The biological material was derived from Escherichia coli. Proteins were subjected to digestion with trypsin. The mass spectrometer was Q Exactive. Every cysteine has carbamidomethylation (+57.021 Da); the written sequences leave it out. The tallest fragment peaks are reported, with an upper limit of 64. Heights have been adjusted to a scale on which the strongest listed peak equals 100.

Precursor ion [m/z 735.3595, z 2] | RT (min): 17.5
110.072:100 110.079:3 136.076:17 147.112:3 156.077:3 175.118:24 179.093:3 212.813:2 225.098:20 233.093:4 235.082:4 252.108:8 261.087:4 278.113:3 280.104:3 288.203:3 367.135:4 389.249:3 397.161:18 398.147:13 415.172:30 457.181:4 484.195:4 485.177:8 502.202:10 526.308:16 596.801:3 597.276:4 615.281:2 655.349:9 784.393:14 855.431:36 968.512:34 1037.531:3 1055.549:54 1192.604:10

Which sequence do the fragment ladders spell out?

The precursor m/z of 735.3595 at charge 2+ translates to a neutral mass of 1468.704 Da.

y series read C-terminus first; origin at water plus a proton (19.018):
y1 175.118: +156.100 = R
y2 288.203: +113.085 = L/I
y3 389.249: +101.046 = T
y4 526.308: +137.059 = H
y5 655.349: +129.041 = E
y6 784.393: +129.044 = E
y7 855.431: +71.038 = A
y8 968.512: +113.081 = L/I
y9 1055.549: +87.037 = S
y10 1192.604: +137.055 = H
Difference between MH+ and the last y ion: 277.11 = possibly N + Y (order not shown)

The b series goes from the N-terminus, and its starting value is a proton (1.007):
b2 278.113: +277.106 = possibly N + Y (order not shown)
b3 415.172: +137.059 = H
b4 502.202: +87.030 = S
b5 615.281: +113.079 = L/I

The steps fix [277.106 Da]HSLAEEHTLR, where a mass stands for residues that they leave open. Any L could be I.

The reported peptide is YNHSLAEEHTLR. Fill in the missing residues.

The gap of 277.106 is YN, calculated 277.106.
Calculated mass 1468.706 Da; observed 1468.704 Da.

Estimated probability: 0.99
Peak labels:
y1 175.118
y2 288.203
y3 389.249
y4 526.308
y5 655.349
y6 784.393
y7 855.431
y8 968.512
y9 1055.549
y10 1192.604
y10²⁺ 596.801
b2 278.113
b3 415.172
b4 502.202
b5 615.281
y9-H2O 1037.531
b2-NH3 261.087
b3-H2O 397.161
b3-NH3 398.147
b4-H2O 484.195
b4-NH3 485.177
b5-H2O 597.276
HS internal 225.098
NH internal 252.108
immonium H 110.072
immonium Y 136.076